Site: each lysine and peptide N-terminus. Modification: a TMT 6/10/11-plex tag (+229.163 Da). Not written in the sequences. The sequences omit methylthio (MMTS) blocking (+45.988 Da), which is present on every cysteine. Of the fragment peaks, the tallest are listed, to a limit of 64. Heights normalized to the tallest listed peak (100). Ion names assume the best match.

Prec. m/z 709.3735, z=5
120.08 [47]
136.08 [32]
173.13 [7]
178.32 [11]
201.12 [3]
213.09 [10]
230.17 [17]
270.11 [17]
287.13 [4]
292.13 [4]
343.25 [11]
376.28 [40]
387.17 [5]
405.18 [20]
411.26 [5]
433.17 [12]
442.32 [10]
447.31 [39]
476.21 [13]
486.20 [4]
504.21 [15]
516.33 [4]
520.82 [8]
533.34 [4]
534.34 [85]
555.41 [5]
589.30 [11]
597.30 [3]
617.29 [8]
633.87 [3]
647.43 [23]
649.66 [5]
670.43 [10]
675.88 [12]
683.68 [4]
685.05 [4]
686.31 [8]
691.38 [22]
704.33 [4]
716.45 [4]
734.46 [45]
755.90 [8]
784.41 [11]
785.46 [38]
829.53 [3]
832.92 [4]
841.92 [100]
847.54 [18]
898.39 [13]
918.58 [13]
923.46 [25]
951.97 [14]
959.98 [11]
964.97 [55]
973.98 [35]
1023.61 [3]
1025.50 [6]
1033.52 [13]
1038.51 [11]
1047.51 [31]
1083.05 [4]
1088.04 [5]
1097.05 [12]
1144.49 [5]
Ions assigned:
120.08	immonium F
136.08	immonium Y
173.13	internal LS-CO
201.12	internal LS
213.09	internal PD
230.17	whole tag
270.11	internal PDG
292.13	internal GYA
343.25	b(1)
376.28	y(1)
433.17	internal PDGY
442.32	b(2)
447.31	y(2)
504.21	internal PDGYA
516.33	y(3)-H2O
520.82	b(7)(2+)
534.34	y(3)
555.41	b(3)
617.29	internal PDGYAL
633.87	b(9)(2+)
647.43	y(4)
670.43	b(4)
675.88	y(11)(2+)
691.38	b(10)(2+)
716.45	y(5)-H2O
734.46	y(5)
755.90	b(11)(2+)
784.41	b(12)(2+)
785.46	b(5)
829.53	y(6)-H2O
832.92	b(13)-H2O(2+)
841.92	b(13)(2+)
847.54	y(6)
918.58	y(7)
923.46	b(14)(2+)
964.97	b(15)-H2O(2+)
973.98	b(15)(2+)
1023.61	b(7)-NH3
1038.51	b(16)-H2O(2+)
1047.51	b(16)(2+)
1088.04	b(17)-H2O(2+)
1097.05	b(17)(2+)
Top candidate: LVIDDVRPEDEGDYTFVPDGYALSLSAK, 0.99
PTMs: only the fixed ones; Precursor mass error: +2.2 ppm; Intensity explained: 84%; Bonds covered: 22 of 27; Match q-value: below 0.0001; Protein's organism: Mus musculus; Precursor neutral mass: 3541.831 Da; Order not fixed by the main ion series: V6-R7, P8-E9, P18-Y21

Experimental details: The specimen is from Mus musculus. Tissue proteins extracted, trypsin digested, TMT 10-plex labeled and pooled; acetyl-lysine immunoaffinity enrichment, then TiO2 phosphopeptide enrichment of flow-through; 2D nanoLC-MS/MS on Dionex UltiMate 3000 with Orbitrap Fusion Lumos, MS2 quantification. Conditions of this sample: strain: C57BL/6J; material: quadriceps muscle; extract: TiO2 phosphopeptide enrichment (acetyl-lysine flow-through); sex: male; mixed groups: young, aged, aged + Corylin, pooled reference. The proteins had been digested by trypsin. The spectra were recorded on Orbitrap Fusion Lumos.